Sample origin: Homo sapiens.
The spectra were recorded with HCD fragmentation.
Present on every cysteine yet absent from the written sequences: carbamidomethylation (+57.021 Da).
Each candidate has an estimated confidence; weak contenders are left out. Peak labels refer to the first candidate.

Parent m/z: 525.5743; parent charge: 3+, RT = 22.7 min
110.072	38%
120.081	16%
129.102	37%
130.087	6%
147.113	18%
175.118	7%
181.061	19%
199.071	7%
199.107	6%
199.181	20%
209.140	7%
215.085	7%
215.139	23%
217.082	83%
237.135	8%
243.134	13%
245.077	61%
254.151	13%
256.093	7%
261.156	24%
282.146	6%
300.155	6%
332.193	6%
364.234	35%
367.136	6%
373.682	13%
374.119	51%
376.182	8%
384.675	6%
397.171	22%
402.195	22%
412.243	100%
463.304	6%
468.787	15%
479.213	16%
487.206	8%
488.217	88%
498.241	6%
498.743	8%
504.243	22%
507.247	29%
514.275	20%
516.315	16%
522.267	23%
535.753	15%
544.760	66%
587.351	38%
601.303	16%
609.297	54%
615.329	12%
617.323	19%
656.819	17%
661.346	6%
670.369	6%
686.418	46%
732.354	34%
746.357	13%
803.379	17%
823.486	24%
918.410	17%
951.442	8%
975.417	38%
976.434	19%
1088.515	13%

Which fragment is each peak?
110.072 H immonium | 175.118 y(1) | 215.139 int(EL-CO) | 217.082 a(2) | 243.134 int(EL) | 245.077 b(2) | 367.136 int(GDGH) | 373.682 y(6)++ | 374.119 b(3) | 402.195 y(7)++ | 479.213 y(9)-H2O++ | 487.206 b(4) | 488.217 y(9)++ | 522.267 y(4) | 535.753 y(10)-H2O++ | 544.760 y(10)++ | 601.303 y(11)++ | 609.297 y(5) | 656.819 y(12)-H2O++ | 746.357 y(6) | 803.379 y(7) | 918.410 y(8) | 975.417 y(9) | 1088.515 y(10)

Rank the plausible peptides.
DEELLGDGHSYSPR (secure, 99%)

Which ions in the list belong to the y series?
y1, y4, y5, y6, y7, y8, y9, y10 and y11.

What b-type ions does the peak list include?
b2, b3 and b4.

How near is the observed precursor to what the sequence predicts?
Theoretical m/z 525.5742; mass error +0.1 ppm.